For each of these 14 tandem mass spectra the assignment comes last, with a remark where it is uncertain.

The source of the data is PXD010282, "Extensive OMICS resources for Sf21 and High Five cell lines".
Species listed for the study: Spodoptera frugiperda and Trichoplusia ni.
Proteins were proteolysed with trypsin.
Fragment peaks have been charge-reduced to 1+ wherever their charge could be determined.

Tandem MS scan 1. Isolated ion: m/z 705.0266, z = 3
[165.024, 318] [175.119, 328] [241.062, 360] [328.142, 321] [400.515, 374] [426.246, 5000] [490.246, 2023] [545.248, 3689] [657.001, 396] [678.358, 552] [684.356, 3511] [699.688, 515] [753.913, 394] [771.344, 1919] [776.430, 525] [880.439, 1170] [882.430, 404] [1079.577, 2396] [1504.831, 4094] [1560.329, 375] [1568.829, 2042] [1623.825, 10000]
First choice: RAMADPEVQQILRDPAM[+15.9949]R
Probability correct: 0.60
Fragment annotation:
1623.825 → b14
426.246 → y4-CH4SO
1504.831 → y13-CH4SO
545.248 → b5
1568.829 → y13
490.246 → y4
771.344 → b7
175.119 → y1

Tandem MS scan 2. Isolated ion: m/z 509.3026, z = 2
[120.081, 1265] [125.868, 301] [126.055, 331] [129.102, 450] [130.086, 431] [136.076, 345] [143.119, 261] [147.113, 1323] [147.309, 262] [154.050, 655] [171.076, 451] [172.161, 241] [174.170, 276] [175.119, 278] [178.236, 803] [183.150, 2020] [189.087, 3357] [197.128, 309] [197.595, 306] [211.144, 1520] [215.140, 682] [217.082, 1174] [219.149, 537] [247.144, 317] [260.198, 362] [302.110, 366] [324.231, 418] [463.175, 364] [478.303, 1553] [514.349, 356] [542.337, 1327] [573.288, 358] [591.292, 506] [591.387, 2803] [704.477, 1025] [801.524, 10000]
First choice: SEPIIFAIK
Probability correct: 0.98
Fragment annotation:
801.524 → y7
189.087 → a2
591.387 → y5
183.150 → internal PI-CO
478.303 → y4
211.144 → internal PI
542.337 → internal PIIFA
147.113 → y1
120.081 → immonium F
217.082 → b2
704.477 → y6
129.102 → y1-H2O
130.086 → y1-NH3
324.231 → internal PII
260.198 → y2

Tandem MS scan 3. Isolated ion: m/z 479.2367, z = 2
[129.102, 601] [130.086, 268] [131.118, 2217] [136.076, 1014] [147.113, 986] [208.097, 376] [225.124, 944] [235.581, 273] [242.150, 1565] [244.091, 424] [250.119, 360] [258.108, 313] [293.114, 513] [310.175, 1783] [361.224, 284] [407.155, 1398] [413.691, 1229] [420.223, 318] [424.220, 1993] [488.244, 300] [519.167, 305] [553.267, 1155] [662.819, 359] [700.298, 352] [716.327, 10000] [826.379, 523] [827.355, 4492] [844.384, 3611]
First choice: IQYENYK
Probability correct: 0.99
Fragment annotation:
716.327 → y5
827.355 → y6-NH3
844.384 → y6
424.220 → y3
310.175 → y2
242.150 → b2
407.155 → internal YEN
413.691 → y6-H2O++
553.267 → y4
136.076 → immonium Y
147.113 → y1
225.124 → b2-NH3
129.102 → y1-H2O
826.379 → y6-H2O
293.114 → internal YE
244.091 → internal EN
130.086 → y1-NH3

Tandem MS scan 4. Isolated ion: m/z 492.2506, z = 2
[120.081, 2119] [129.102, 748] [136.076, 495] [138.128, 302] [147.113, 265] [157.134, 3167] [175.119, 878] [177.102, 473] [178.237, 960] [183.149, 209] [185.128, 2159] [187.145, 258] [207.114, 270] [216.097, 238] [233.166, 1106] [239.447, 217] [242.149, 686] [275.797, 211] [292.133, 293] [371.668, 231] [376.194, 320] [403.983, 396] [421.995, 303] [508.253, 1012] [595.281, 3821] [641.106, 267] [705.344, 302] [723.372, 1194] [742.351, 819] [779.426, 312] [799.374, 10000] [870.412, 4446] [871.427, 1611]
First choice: LAGFSFGER
Probability correct: 0.95
Fragment annotation:
799.374 → y7
870.412 → y8
595.281 → y5
157.134 → a2
185.128 → b2
120.081 → immonium F
508.253 → y4
175.119 → y1
742.351 → y6
242.149 → b3

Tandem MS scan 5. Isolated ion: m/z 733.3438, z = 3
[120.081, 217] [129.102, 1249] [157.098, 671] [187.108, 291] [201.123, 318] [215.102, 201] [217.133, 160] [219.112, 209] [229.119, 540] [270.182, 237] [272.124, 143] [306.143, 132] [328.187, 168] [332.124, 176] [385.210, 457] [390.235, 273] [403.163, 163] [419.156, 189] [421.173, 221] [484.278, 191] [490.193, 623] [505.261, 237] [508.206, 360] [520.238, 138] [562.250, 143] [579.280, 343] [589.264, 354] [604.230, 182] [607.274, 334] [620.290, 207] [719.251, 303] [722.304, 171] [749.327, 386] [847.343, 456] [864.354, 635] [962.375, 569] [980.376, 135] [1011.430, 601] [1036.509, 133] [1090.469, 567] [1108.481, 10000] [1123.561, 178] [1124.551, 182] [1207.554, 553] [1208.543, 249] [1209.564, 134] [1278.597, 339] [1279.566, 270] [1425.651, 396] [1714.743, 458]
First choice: unidentified

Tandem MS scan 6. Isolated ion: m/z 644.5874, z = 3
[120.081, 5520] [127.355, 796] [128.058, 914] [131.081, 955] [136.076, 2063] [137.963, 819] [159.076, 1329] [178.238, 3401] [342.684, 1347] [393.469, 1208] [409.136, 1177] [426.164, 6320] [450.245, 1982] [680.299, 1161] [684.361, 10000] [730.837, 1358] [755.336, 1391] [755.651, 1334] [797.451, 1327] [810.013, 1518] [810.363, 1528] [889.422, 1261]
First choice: none found

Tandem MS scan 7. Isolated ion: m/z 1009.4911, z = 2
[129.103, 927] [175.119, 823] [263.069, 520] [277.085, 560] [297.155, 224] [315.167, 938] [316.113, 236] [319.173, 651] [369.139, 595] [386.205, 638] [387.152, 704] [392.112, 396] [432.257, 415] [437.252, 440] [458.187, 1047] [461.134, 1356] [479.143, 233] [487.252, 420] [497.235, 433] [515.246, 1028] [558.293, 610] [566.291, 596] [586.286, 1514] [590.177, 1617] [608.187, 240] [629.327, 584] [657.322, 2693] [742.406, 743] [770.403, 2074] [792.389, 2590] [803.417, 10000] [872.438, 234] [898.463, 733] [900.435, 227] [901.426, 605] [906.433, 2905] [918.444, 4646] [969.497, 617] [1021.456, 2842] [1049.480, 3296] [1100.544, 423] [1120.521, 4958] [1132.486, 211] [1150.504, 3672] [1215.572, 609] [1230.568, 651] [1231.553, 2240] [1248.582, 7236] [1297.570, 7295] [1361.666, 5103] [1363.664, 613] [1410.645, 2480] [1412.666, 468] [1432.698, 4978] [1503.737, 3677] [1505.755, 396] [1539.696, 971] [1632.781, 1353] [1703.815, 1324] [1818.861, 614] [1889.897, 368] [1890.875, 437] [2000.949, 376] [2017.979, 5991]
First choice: not identified

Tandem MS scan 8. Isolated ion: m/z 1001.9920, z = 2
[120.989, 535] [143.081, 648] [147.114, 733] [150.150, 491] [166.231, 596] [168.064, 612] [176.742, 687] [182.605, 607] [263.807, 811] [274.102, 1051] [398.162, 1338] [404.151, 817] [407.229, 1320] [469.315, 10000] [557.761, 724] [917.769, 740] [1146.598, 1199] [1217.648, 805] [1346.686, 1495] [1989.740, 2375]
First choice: no confident match

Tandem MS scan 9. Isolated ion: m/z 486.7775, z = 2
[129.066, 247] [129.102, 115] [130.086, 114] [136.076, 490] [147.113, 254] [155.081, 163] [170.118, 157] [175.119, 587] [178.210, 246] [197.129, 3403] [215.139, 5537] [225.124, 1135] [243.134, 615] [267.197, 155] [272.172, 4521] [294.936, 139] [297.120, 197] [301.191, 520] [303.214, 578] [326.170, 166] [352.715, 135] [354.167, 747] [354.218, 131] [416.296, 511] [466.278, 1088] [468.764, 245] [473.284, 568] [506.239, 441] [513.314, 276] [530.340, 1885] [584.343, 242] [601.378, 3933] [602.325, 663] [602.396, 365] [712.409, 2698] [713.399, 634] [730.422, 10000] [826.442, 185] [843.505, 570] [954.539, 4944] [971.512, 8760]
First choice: EIEANIRK
Probability correct: 0.98
Fragment annotation:
730.422 → y6
215.139 → a2
601.378 → y5
712.409 → y6-H2O
530.340 → y4
225.124 → b2-H2O
354.167 → b3-H2O
713.399 → y6-NH3
243.134 → b2
303.214 → y2
843.505 → y7
301.191 → y5++
416.296 → y3
513.314 → y4-NH3
147.113 → y1
826.442 → b7
129.102 → y1-H2O
130.086 → y1-NH3

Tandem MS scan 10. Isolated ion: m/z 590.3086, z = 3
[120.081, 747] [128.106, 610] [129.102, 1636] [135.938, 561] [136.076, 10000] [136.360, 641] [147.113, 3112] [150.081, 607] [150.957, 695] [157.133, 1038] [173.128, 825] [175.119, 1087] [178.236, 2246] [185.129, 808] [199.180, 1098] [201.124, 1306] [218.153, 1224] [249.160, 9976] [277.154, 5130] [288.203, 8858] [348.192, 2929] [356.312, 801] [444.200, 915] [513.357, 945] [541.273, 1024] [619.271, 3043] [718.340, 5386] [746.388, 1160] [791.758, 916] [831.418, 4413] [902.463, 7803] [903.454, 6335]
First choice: unknown

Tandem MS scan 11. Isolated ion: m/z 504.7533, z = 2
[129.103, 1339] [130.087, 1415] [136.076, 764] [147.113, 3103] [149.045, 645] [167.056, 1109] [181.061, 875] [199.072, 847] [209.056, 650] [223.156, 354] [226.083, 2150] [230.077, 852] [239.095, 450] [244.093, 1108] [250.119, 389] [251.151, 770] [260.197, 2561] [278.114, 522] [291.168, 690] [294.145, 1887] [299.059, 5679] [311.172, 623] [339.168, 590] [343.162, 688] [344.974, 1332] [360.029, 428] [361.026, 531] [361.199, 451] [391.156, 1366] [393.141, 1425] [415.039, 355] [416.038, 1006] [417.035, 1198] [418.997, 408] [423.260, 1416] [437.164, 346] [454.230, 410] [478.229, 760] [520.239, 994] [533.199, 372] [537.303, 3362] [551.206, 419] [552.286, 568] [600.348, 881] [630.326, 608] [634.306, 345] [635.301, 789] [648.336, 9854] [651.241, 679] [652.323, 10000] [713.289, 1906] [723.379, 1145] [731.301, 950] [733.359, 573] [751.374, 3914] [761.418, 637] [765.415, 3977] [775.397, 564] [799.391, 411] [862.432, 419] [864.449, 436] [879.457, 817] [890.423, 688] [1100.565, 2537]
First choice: ENLDNYLK
Probability correct: 0.99
Fragment annotation:
765.415 → y6
537.303 → y4
147.113 → y1
260.197 → y2
226.083 → b2-H2O
393.141 → internal DNY
423.260 → y3
130.087 → y1-NH3
129.103 → y1-H2O
244.093 → b2
731.301 → b6-H2O
879.457 → y7
635.301 → y5-NH3
136.076 → immonium Y
343.162 → internal NLD
339.168 → b3-H2O
862.432 → y7-NH3

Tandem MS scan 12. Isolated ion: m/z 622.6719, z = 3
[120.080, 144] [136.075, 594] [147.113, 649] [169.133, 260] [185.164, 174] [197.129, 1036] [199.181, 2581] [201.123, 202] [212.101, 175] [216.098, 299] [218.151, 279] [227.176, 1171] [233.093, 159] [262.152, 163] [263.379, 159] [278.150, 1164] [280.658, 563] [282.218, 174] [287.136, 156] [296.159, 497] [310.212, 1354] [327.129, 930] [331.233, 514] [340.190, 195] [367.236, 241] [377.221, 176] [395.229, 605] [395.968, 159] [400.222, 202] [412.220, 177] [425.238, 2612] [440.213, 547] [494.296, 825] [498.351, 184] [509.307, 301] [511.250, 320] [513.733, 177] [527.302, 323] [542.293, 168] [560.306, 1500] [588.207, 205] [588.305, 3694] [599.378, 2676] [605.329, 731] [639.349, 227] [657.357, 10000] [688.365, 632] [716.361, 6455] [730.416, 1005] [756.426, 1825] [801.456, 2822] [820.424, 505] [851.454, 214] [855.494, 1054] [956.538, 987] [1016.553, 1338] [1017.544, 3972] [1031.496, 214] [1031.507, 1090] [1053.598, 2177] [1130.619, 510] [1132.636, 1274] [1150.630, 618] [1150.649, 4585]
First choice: none found

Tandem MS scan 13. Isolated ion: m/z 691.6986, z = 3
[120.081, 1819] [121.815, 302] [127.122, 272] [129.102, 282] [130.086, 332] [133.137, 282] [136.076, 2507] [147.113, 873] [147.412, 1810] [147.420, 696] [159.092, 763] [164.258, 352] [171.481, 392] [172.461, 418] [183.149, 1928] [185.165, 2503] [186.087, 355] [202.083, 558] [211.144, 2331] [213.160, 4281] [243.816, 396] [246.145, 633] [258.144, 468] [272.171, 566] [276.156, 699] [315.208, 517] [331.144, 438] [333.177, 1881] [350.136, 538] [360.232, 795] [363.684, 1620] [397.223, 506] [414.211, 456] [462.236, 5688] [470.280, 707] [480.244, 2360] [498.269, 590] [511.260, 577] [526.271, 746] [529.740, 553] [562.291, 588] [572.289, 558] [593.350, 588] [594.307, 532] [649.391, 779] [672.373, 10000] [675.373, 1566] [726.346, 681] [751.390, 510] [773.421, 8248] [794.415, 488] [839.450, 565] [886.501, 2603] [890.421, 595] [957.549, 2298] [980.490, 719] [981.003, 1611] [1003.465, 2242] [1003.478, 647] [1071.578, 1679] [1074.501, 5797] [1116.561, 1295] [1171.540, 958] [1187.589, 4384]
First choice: no confident match

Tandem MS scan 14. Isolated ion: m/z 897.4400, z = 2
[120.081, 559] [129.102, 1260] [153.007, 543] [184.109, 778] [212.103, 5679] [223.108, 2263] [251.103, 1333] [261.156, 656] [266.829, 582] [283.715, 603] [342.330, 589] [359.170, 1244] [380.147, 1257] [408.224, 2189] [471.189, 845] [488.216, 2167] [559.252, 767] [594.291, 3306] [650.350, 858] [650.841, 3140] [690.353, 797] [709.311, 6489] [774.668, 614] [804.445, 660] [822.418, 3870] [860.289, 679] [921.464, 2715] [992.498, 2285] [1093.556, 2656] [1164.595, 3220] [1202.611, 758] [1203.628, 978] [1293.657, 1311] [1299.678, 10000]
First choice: no peptide assigned